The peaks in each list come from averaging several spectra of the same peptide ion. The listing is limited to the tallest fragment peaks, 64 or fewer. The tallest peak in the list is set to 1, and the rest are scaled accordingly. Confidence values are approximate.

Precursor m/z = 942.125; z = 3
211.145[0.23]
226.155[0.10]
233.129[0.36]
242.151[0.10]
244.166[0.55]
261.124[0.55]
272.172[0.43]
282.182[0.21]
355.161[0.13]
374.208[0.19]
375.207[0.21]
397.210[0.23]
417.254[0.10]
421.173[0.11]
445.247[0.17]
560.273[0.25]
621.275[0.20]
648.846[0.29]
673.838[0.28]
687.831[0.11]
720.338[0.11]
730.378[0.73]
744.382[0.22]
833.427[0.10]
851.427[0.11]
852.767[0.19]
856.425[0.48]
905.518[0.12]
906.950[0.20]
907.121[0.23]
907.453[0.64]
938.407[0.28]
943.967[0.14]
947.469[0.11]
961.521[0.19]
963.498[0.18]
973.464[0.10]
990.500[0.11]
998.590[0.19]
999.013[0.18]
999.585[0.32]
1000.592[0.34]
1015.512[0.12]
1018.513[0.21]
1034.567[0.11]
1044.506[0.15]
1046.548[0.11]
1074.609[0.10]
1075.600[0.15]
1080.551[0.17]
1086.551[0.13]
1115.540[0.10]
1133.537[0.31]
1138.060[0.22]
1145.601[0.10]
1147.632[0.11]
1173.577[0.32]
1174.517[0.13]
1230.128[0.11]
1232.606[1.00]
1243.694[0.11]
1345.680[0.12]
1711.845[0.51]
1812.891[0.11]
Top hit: YPLADYALTPDM(+57.02)AIVDANLVMDMPK - medium; alternatively YPLADYALTPD(+57.02)MAIVDANLVMDMPK - very low
The doubt is over which residue is modified.
Matched peaks (top candidate): 226.155 y2-H2O, 233.129 a2, 244.166 y2, 261.124 b2, 282.182 int. PLA, 374.208 b3, 375.207 y3, 397.210 int. PLAD, 417.254 a4, 421.173 int. ADYA, 445.247 b4, 560.273 b5, 621.275 y5, 720.338 y6, 833.427 y7, 907.453 b8, 947.469 y8, 990.500 b9-H2O, 1018.513 y9, 1133.537 y10, 1232.606 y11, 1345.680 y12

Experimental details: Sample from Escherichia coli. Fragmentation was carried out by HCD.